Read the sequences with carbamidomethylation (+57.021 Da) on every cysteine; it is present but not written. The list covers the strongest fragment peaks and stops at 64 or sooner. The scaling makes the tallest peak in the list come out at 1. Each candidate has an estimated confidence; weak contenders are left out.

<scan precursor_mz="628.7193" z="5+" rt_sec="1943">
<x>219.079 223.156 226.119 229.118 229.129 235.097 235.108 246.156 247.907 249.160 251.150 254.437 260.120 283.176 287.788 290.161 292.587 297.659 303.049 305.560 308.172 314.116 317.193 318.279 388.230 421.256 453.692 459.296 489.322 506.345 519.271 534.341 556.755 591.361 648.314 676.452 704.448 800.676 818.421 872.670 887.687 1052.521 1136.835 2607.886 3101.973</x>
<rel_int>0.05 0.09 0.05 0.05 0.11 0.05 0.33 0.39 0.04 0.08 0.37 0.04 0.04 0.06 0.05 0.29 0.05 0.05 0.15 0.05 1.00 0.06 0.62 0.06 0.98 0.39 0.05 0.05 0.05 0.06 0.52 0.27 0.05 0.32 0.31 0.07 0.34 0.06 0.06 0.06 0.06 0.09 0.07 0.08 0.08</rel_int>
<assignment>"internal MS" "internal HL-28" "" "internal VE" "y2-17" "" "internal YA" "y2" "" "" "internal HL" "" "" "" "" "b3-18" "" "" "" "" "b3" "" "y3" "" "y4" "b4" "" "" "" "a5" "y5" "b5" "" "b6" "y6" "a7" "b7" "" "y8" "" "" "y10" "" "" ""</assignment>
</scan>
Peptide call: AVHLLGLMSPGGVHSHEDHIYAAVEMAAAR, probability 0.90
Modifications: none
Molecular formula: C137H215N41O40S2
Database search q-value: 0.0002
Neutral mass: 3138.560 Da
Residues whose order the peaks leave open: A1-H3, M8-I20, Y21-A22, A23-V24, A29-R30

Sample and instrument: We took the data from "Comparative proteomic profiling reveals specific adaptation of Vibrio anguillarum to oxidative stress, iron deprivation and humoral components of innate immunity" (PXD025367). The sample was sourced from Vibrio anguillarum. Protease used: trypsin. Acquired on Q Exactive with HCD.